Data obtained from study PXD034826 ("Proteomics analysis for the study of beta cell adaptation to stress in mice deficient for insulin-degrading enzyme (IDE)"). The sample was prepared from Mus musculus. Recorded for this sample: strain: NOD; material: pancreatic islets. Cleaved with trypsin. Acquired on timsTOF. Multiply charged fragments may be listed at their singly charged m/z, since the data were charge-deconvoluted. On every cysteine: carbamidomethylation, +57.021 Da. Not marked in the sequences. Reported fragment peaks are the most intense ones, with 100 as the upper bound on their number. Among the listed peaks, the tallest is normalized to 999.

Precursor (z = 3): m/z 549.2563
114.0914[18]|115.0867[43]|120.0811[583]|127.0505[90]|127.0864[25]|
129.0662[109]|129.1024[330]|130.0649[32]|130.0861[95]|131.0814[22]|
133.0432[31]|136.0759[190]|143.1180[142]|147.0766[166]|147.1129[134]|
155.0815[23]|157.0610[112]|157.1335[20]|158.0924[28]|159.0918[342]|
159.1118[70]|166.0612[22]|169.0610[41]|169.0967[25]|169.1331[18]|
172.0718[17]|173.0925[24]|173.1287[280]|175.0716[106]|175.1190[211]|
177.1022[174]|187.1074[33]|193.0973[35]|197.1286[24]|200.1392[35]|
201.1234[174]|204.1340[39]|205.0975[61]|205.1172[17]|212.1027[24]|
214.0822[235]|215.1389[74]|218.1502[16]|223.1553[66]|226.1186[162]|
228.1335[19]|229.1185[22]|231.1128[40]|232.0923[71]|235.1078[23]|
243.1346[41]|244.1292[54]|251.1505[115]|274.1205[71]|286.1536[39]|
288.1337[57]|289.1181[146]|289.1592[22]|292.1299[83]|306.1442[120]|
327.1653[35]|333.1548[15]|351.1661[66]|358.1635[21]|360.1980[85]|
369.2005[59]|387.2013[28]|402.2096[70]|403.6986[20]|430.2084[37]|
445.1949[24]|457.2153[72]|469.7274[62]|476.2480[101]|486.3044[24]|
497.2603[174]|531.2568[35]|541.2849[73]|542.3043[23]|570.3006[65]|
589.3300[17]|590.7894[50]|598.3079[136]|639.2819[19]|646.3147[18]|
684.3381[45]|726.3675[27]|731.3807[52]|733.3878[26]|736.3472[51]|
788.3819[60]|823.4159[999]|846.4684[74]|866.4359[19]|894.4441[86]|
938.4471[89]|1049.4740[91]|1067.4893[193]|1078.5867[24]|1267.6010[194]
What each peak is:
175.1190,y1+
289.1592,y2+
360.1980,y3+
497.2603,y4+
598.3079,y5+
726.3675,y6+
823.4159,y7+
938.4471,y8+
469.7274,y8++
1067.4893,y9+
590.7894,y10++
1267.6010,y11+
736.3472,y13++
175.0716,b2+
232.0923,b3+
158.0924,y1-NH3+
403.6986,y7-NH3++
1049.4740,y9-H2O+
157.0610,b2-H2O+
214.0822,b3-H2O+
147.0766,a2+
173.1287,internal-SL-CO
177.1022,internal-GF-CO
201.1234,internal-SL
205.0975,internal-GF
215.1389,internal-LE-CO
226.1186,internal-PQ
235.1078,internal-FS
243.1346,internal-LE
274.1205,internal-SGF-H2O
292.1299,internal-SGF
327.1653,internal-PQT
358.1635,internal-LED
445.1949,internal-SLED
120.0811,imm. F
ID: SSGFSLEDPQTHANR
Certainty: 0.99
Modified residues: none | Molecular formula: C68H104N22O26 | Calculated monoisotopic mass: 1644.7492 Da | Explained intensity: 56% | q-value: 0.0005 | Measured neutral mass: 1644.747 Da | Residues the ladder does not order: none